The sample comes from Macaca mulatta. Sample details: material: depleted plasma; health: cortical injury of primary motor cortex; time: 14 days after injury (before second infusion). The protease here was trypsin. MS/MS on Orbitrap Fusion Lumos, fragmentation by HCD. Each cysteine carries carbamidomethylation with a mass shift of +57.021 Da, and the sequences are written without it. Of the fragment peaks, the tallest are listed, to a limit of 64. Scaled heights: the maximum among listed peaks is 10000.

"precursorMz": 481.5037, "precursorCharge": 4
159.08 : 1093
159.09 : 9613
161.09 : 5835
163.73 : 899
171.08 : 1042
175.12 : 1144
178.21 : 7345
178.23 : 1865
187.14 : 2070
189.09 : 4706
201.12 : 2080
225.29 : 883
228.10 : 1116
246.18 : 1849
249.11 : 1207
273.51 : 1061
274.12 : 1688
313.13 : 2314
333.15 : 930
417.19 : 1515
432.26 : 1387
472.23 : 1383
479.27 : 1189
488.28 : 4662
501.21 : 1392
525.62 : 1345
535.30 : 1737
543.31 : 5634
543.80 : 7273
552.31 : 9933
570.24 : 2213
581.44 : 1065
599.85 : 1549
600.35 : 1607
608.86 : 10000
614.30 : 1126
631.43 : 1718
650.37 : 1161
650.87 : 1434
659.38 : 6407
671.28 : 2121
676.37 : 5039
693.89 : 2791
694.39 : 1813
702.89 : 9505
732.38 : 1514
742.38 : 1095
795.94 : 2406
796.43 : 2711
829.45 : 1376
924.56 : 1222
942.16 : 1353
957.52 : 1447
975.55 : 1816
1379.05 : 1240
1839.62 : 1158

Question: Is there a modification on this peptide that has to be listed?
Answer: None to report.

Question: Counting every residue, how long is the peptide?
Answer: The peptide has 17 residues.

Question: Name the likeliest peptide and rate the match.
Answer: STGSWSTLQTQDRKTVK (near certain)

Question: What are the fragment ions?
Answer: 159.08 -> internal-TG | 159.09 -> imm. W | 161.09 -> a2 | 171.08 -> b2-H2O | 189.09 -> b2 | 201.12 -> internal-TV | 228.10 -> b3-H2O | 246.18 -> y2 | 274.12 -> internal-SW | 333.15 -> b4 | 488.28 -> y8 2+ | 501.21 -> b5-H2O | 543.31 -> y9-H2O 2+ | 543.80 -> y9-NH3 2+ | 552.31 -> y9 2+ | 599.85 -> y10-H2O 2+ | 600.35 -> y10-NH3 2+ | 608.86 -> y10 2+ | 631.43 -> y5 | 650.37 -> y11-H2O 2+ | 650.87 -> y11-NH3 2+ | 659.38 -> y11 2+ | 693.89 -> y12-H2O 2+ | 694.39 -> y12-NH3 2+ | 702.89 -> y12 2+ | 795.94 -> y13 2+ | 975.55 -> y8

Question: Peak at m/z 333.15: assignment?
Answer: Ion: b4. m/z: 333.15. Corresponds to the first 4 residues (STGS), charge 1+.

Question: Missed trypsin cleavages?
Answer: Count: 2. Location: after R13 and K14.

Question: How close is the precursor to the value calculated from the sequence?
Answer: Computed m/z 481.5037, giving 0.0 ppm error.

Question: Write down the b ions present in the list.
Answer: b2 and b4.